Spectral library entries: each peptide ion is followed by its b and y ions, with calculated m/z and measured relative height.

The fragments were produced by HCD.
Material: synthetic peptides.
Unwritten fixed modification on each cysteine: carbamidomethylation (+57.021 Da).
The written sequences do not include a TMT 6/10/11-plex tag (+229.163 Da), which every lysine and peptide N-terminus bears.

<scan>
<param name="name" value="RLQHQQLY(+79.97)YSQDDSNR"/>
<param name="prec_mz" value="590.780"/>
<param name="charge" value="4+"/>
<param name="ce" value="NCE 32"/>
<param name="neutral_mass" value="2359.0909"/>
<productMz>175.119 289.162 340.868 367.657 376.194 378.563 382.740 411.173 446.769 459.573 491.221 492.704 499.355 510.799 513.927 542.938 567.341 585.624 606.248 627.414 688.856 734.306 764.473 770.387 813.903 821.338 892.531 984.402 1227.431</productMz>
<h>6 4 22 3 26 12 6 2 14 82 33 1 1 63 4 13 87 2 70 2 100 24 3 27 7 22 1 9 1</h>
<label>"y1" "y2" "b6+++" "y6++" "y3" "b7+++" "b4++" "y7++" "b5++" "b8+++" "y4" "y8++" "b2" "b6++" "b9+++" "b10+++" "b7++" "b11+++" "y5" "b3" "b8++" "y6" "b4" "b9++" "b10++" "y7" "b5" "y8" "y9"</label>
</scan>

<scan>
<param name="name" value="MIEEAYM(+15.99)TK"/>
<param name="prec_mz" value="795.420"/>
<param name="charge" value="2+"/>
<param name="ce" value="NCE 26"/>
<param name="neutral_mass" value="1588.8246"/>
<productMz>361.211 376.276 474.295 477.323 603.337 624.359 732.380 787.422 803.417 858.459 966.480 987.502 1113.516 1116.544 1214.563 1229.629</productMz>
<h>100 57 68 39 72 19 72 30 70 30 47 25 13 31 11 31</h>
<label>"b1" "y1" "b2" "y2" "b3" "y3" "b4" "y4" "b5" "y5" "b6" "y6" "b7" "y7" "b8" "y8"</label>
</scan>

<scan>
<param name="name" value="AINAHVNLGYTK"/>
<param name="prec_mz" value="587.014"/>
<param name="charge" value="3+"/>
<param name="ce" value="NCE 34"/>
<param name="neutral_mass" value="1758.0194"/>
<productMz>301.207 368.719 376.276 414.291 418.253 475.274 477.323 528.334 531.817 560.327 580.835 599.371 640.387 641.859 697.408 736.430 810.492 835.499 924.535 1023.604</productMz>
<h>2 100 16 3 32 74 29 15 16 15 2 80 20 2 67 15 20 2 35 8</h>
<label>"b1" "b5++" "y1" "b2" "b6++" "b7++" "y2" "b3" "b8++" "b9++" "y8++" "b4" "y3" "b10++" "y4" "b5" "y5" "b6" "y6" "y7"</label>
</scan>